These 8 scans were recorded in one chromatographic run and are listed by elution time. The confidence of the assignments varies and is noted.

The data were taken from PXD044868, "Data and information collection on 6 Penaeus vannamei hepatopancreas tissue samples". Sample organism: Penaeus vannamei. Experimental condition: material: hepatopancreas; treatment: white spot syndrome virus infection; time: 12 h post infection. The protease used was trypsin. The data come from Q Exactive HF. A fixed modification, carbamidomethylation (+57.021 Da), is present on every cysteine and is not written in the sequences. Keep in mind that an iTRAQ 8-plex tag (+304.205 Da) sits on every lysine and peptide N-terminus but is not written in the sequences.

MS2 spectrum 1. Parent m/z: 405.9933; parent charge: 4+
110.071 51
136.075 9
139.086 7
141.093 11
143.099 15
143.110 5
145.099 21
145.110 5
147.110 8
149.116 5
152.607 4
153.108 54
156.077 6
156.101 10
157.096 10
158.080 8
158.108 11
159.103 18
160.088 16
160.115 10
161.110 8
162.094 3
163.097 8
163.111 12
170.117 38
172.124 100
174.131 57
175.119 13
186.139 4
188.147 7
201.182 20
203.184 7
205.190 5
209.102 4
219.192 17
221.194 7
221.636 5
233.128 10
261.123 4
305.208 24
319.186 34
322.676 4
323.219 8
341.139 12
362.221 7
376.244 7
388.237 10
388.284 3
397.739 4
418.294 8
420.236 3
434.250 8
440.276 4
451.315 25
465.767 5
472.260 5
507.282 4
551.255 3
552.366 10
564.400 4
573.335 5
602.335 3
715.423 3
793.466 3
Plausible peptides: {"ITTAHDNLK": "good, 90%"}
Labelled peaks:
* 110.071 = imm(H)
* 451.315 = y1
* 388.237 = y4-H2O++
* 418.294 = b1
* 472.260 = b6++
* 465.767 = y5++
* 564.400 = y2
* 602.335 = y8++
* 793.466 = y4

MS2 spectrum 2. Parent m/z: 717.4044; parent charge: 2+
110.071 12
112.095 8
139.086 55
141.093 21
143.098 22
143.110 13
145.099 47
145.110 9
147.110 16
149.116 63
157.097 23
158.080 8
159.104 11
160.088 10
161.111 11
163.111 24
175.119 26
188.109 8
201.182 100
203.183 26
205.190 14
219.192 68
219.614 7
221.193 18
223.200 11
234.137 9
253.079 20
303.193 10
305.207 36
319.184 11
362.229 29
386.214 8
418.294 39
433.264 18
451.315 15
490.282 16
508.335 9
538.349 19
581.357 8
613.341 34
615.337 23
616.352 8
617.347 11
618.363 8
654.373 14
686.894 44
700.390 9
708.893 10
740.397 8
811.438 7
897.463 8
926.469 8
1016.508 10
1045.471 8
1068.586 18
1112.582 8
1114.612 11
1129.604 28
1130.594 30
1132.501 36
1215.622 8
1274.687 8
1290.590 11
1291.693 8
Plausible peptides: {"LYSEEGK": "good, 90%"}
Labelled peaks:
* 418.294 = b1
* 451.315 = y1
* 1016.508 = y6
* 708.893 = precursor-NH3++
* 508.335 = y2
* 581.357 = b2
* 926.469 = b5

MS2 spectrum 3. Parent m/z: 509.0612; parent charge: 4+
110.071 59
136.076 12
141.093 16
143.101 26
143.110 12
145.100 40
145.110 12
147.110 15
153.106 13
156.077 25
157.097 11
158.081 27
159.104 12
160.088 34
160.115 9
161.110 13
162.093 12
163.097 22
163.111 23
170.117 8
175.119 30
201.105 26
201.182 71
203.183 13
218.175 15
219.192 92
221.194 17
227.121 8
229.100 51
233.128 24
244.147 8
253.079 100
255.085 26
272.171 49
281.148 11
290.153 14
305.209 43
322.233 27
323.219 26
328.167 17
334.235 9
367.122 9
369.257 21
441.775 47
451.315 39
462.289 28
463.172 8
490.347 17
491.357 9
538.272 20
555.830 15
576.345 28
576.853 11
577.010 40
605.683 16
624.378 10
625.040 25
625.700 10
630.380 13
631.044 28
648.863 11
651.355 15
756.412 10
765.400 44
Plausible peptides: {"KADIDQFKR": "good, 90%"}
Labelled peaks:
* 441.775 = y4++
* 305.209 = tag ion
* 175.119 = y1
* 576.345 = b5++
* 462.289 = b3++
* 369.257 = b1++
* 555.830 = y6++
* 648.863 = y8++

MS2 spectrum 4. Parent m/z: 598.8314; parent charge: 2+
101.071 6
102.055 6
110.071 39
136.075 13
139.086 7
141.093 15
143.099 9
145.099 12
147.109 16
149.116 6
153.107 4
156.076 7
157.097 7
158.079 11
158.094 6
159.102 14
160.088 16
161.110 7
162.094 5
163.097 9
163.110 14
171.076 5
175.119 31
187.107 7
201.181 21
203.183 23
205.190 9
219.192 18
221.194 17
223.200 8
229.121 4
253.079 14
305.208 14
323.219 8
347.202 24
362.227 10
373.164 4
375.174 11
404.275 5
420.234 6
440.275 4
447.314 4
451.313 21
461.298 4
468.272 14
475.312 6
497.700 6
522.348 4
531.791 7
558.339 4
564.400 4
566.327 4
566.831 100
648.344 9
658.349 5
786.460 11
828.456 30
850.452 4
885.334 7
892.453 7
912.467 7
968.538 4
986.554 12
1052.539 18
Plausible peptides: {"GLM[+15.9949]LDTAR": "good, 90%"}
Labelled peaks:
* 566.831 = precursor-CH4SO++
* 175.119 = y1
* 347.202 = y3
* 305.208 = tag ion
* 786.460 = b5-CH4SO
* 362.227 = b1
* 475.312 = b2
* 158.094 = y1-NH3
* 658.349 = y6-CH4SO
* 447.314 = a2
* 850.452 = b5

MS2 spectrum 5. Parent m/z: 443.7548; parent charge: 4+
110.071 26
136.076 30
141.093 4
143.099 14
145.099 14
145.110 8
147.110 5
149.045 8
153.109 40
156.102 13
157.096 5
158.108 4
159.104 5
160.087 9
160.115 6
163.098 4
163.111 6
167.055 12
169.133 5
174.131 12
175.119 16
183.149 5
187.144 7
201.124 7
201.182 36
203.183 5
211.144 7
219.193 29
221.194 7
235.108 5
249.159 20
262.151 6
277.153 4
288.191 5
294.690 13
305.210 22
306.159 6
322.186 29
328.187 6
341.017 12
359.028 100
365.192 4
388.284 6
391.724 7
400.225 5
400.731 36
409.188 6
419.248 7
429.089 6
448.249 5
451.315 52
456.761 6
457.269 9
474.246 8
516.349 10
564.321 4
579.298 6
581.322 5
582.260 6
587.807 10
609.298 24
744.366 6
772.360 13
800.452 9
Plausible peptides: {"RHNIPM[+15.9949]DHK": "tentative, 50%", "RHGLMPRATVSSR": "speculative, 5%"}
The evidence is split between these peptides.
Labelled peaks, assuming the first:
* 451.315 = y1
* 110.071 = imm(H)
* 305.210 = tag ion
* 294.690 = y2++
* 587.807 = y7++
* 474.246 = y5++
* 579.298 = y7-NH3++

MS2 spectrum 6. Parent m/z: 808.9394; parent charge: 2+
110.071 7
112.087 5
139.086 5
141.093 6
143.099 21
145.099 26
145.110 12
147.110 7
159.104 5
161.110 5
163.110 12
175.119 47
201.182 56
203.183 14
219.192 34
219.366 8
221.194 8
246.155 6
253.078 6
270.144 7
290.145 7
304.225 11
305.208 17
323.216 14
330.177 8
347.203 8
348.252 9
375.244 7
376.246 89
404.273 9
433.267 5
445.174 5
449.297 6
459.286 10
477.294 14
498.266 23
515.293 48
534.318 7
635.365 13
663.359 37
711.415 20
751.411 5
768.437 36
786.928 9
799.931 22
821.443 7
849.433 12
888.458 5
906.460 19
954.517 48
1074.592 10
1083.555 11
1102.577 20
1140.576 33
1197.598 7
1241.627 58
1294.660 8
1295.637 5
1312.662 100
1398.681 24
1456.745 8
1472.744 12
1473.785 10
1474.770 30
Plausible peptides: {"ATGEWGPVPATAR": "firm, 99%"}
Labelled peaks:
* 376.246 = b1
* 1241.627 = y12
* 515.293 = y5
* 954.517 = y9
* 175.119 = y1
* 663.359 = b4
* 768.437 = y8
* 1140.576 = y11
* 498.266 = y5-NH3
* 799.931 = precursor-H2O++
* 1102.577 = b8
* 711.415 = y7
* 906.460 = b6
* 477.294 = b2
* 635.365 = a4
* 849.433 = b5
* 1083.555 = y10
* 459.286 = b2-H2O
* 1074.592 = a8
* 348.252 = a1
* 330.177 = y3-NH3
* 347.203 = y3
* 534.318 = b3
* 270.144 = int(PAT)
* 821.443 = a5
* 246.155 = y2
* 449.297 = a2
* 112.087 = imm(R-NH3)
* 751.411 = y8-NH3
* 888.458 = b6-H2O

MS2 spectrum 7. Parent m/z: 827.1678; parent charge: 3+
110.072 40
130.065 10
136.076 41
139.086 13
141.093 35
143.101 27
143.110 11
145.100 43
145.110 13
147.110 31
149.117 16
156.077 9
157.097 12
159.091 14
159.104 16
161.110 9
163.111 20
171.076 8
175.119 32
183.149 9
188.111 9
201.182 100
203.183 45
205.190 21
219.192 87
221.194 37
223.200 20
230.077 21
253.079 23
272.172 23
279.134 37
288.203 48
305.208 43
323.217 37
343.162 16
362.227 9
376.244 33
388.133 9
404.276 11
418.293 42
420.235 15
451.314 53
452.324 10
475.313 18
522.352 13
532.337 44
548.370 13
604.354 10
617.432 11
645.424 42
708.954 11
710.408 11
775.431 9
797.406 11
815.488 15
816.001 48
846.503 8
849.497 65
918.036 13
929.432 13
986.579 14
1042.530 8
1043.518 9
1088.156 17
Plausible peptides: {"LNIPIKEVDPTEAK": "firm, 99%"}
Labelled peaks:
* 849.497 = y5
* 451.314 = y1
* 816.001 = b9++
* 532.337 = b2
* 418.293 = b1
* 645.424 = b3
* 986.579 = int(PIKEVD)
* 918.036 = y11++
* 522.352 = y2
* 708.954 = b7++
* 617.432 = a3

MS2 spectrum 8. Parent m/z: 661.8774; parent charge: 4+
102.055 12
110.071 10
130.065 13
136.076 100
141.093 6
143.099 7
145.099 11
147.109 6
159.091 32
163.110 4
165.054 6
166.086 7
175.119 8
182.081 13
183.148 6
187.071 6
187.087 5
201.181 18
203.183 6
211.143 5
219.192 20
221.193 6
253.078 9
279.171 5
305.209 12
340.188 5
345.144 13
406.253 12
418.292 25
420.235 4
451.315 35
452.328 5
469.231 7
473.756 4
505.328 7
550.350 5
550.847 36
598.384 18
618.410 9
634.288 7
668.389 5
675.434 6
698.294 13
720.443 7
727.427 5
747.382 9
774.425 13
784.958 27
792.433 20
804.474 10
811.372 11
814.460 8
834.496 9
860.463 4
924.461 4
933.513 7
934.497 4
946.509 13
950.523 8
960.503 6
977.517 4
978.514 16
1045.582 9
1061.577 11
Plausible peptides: {"TYVKPIEEVYSEFK": "firm, 99%"}
Labelled peaks:
* 136.076 = imm(Y)
* 550.847 = b4++
* 451.315 = y1
* 784.958 = b8++
* 598.384 = y2
* 406.253 = b1
* 102.055 = imm(E)
* 305.209 = tag ion
* 834.496 = b9++
* 950.523 = b11-H2O++
* 814.460 = y4
* 469.231 = int(PIEE)
* 720.443 = b7++
* 960.503 = y5-NH3
* 340.188 = int(PIE)
* 727.427 = y3
* 668.389 = b3
* 977.517 = y5